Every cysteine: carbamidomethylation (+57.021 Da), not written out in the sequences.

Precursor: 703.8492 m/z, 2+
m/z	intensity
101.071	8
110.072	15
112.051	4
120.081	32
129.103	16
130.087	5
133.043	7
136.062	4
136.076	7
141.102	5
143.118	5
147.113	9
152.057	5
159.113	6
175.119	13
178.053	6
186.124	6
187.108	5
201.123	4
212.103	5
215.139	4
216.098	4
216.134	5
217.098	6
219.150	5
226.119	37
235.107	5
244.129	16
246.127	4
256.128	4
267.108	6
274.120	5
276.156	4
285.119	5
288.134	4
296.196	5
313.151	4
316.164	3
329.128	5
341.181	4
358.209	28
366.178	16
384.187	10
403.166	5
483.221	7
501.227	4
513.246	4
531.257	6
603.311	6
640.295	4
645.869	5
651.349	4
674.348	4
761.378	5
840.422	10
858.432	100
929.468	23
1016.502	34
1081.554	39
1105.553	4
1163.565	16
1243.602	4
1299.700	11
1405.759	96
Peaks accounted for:
- y1 +K, 147.113
- y3 +PN, 358.209
- y6 +SGT, 603.311
- y7 +A, 674.348
- y8 +S, 761.378
- y9 +P, 858.432
- y10 +A, 929.468
- y11 +S, 1016.502
- y12 +F, 1163.565
- b3 +GSV, 244.129
- y1-H2O, 129.103
- y1-NH3, 130.087
- y3-NH3, 341.181
- y9-H2O, 840.422
- b3-H2O, 226.119
- b6-H2O, 531.257
- a3, 216.134
- internal-SV-CO, 159.113
- internal-SV, 187.108
- internal-PN, 212.103
- internal-ASG, 216.098
- internal-FS-H2O, 217.098
- internal-FS, 235.107
- internal-SAP, 256.128
- internal-TPN, 313.151
- internal-PSASGT, 501.227
- imm(F), 120.081
Likeliest peptide: GSVFSAPSASGTPNK
ID confidence: almost certain
PTMs: none | Elemental formula: C60H95N17O22 | Calculated mass: 1405.6838 Da | Precursor error: +0.1 ppm | Matched intensity: 53% | Cleavages seen: 9 of 14 | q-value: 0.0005 | Source protein: Caldesmon 1 (Cald1, E9QA15) | Residues: 694-708

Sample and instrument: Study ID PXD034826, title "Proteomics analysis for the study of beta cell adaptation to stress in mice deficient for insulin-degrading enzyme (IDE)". The sample was taken from Mus musculus. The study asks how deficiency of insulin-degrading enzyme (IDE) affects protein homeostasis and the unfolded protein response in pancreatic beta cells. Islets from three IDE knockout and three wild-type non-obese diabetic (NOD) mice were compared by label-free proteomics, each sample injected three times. Sample details: strain: NOD; material: pancreatic islets. Digest: trypsin. Acquisition was done on timsTOF. These are deconvoluted peaks, so an ion of higher charge, the precursor included, can appear at its 1+ m/z.